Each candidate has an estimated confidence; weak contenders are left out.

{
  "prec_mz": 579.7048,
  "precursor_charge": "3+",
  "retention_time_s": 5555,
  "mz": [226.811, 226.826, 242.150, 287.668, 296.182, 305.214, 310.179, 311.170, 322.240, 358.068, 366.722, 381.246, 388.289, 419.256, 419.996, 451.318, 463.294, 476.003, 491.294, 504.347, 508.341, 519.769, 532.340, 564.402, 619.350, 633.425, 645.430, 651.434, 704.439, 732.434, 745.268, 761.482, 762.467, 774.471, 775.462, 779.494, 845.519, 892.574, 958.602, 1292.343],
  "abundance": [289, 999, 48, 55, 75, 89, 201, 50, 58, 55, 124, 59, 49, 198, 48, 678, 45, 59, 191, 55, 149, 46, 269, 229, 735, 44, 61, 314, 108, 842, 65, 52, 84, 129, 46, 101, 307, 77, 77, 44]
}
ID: [TMTpro]-WQLILQSLK[TMTpro]
Confidence: 90%
Molecular formula: C70[13C]14H139N15[15N]4O19
Mass error: +4.6 ppm
Peak annotations: 732.434 (b3), 619.350 (b2), 451.318 (y1), 651.434 (y3), 845.519 (b4), 564.402 (y2), 491.294 (b1), 704.439 (a3), 779.494 (y4), 305.214 (cleaved tag), 762.467 (y4-NH3), 958.602 (b5), 892.574 (y5), 381.246 (y4-H2O++), 761.482 (y4-H2O), 242.150 (int. QL), 463.294 (a1), 633.425 (y3-H2O)

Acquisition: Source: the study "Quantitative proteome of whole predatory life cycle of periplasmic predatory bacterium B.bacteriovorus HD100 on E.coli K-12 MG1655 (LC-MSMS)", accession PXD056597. organism=Bdellovibrio bacteriovorus HD100. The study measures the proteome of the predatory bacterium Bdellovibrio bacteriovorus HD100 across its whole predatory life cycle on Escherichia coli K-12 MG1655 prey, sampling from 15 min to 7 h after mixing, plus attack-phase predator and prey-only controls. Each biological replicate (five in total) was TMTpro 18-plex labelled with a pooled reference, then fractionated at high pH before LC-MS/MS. Sample conditions: strain: HD100 and K-12 MG1655; material: cell pellet; genotype: wild type; medium: Ca/HEPES buffer. Digestion was done with trypsin. MS/MS acquired on Orbitrap Fusion Lumos.